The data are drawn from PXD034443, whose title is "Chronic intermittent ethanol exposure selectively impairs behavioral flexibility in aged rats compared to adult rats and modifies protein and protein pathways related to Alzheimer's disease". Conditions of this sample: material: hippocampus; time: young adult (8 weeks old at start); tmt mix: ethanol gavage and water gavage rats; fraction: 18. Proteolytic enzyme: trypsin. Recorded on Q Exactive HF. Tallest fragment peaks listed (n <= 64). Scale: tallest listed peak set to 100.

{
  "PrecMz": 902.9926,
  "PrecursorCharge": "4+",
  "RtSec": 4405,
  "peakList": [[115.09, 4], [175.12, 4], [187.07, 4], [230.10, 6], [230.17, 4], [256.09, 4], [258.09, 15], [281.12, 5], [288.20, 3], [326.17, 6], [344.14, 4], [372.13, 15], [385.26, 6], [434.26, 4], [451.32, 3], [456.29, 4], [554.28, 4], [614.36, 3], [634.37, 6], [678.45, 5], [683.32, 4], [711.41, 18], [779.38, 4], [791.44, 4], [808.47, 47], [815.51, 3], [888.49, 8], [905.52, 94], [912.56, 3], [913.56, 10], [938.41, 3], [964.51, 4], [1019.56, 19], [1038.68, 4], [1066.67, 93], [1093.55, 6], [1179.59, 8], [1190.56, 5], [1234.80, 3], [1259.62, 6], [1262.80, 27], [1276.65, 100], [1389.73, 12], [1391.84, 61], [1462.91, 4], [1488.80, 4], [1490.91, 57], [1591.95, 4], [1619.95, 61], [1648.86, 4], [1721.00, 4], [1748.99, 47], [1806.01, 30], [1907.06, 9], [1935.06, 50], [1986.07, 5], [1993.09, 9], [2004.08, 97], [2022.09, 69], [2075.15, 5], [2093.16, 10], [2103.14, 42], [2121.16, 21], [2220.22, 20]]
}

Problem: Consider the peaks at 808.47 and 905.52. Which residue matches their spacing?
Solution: The gap amounts to 97.05; the matching residue is proline (P) at residue mass 97.05.

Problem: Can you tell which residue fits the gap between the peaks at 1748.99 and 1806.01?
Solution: Here the gap is 57.02, a match for glycine (G) with its residue mass of 57.02.

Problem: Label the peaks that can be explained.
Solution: 175.12 = y1+ +R, 288.20 = y2+ +L, 385.26 = y3+ +P, 456.29 = y4+ +A, 614.36 = y6+ +SA, 711.41 = y7+ +P, 808.47 = y8+ +P, 905.52 = y9+ +P, 1019.56 = y10+ +N, 1179.59 = y11+ +C(cam), 1276.65 = y12+ +P, 1389.73 = y13+ +L, 1488.80 = y14+ +V, 434.26 = b1+ +(tmtpro)-E, 634.37 = b3+ +TV, 1066.67 = b4+ +K(tmtpro), 1262.80 = b6+ +PV, 1391.84 = b7+ +E, 1490.91 = b8+ +V, 1619.95 = b9+ +E, 1748.99 = b10+ +E, 1806.01 = b11+ +G, 1935.06 = b12+ +E, 2022.09 = b13+ +S, 2121.16 = b14+ +V, 2220.22 = b15+ +V, 791.44 = y8-NH3+, 888.49 = y9-NH3+, 1259.62 = y12-NH3+, 2004.08 = b13-H2O+, 2103.14 = b14-H2O+, 1038.68 = a4+, 1234.80 = a6+, 1462.91 = a8+, 1591.95 = a9+, 1721.00 = a10+, 1907.06 = a12+, 2093.16 = a14+, 187.07 = EG internal, 230.10 = PC(cam)-CO internal, 258.09 = PC(cam) internal, 326.17 = PVE internal, 372.13 = PC(cam)N internal, 554.28 = PVEVE internal, 683.32 = PVEVEE internal

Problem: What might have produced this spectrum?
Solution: (tmtpro)-ETVK(tmtpro)PVEVEEGESVVLPC(cam)NPPPSAAPLR
Confidence: 99%
Probably mixed in: (tmtpro)-SQDSGIAEMEELPVPHNIK(tmtpro) (3+, m/z 901.48): 451.32 = y1+, 678.45 = y3+, 779.38 = b5+, 815.51 = y4+, 912.56 = y5+